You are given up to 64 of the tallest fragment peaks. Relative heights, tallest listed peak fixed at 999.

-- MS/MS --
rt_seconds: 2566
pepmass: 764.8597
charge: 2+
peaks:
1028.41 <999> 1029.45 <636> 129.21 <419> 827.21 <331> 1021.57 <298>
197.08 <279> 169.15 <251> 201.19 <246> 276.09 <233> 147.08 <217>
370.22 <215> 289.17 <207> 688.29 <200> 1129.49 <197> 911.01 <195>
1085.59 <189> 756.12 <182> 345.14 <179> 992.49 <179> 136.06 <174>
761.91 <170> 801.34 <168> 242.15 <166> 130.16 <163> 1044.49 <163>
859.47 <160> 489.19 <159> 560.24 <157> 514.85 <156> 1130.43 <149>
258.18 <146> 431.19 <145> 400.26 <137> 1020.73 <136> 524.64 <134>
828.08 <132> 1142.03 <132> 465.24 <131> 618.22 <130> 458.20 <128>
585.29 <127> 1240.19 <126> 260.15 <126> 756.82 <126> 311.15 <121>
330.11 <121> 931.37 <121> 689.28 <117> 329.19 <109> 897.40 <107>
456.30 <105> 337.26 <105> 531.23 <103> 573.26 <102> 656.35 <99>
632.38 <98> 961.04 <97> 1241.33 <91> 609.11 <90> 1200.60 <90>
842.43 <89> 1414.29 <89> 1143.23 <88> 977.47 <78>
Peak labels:
| m/z | ion |
|---|---|
| 147.08 | y1 +K |
| 585.29 | y5 |
| 656.35 | y6 +A |
| 931.37 | y9 +GMS |
| 1028.41 | y10 +P |
| 514.85 | y10 2+ |
| 1129.49 | y11 +T |
| 1200.60 | y12 +A |
| 242.15 | b3 +AGL |
| 329.19 | b4 +S |
| 400.26 | b5 +A |
| 311.15 | b4-H2O |
| 129.21 | b2 or y1-H2O |
| 756.12 | parent-H2O 2+ |
| 136.06 | Imm-Y |
| 1029.45 | y10 iso1 |
| 1130.43 | y11 iso1 |
Proposed peptides: {"AGLSATPGMSAYGMSK": "almost certain, 99%"}
Elemental formula: C64H105N17O22S2
Calculated mass: 1527.7062 Da
Mass error: -0.9 ppm
Share of listed intensity explained: 36%
Backbone bonds with an ion: 8 of 15
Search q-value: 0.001
Order taken from the database: A1-L3, G8-S10, Y12-S15

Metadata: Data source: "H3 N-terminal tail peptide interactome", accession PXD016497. Organism(s): Xenopus laevis. Sample details: material: egg extract; extract: biotinylated H3.3 N-terminal tail peptide pull-down, streptavidin beads. Proteins were subjected to digestion with trypsin. For these measurements the instrument was Orbitrap Fusion and fragmentation was done by HCD. MS2 resolution: low (0.5 m/z tolerance).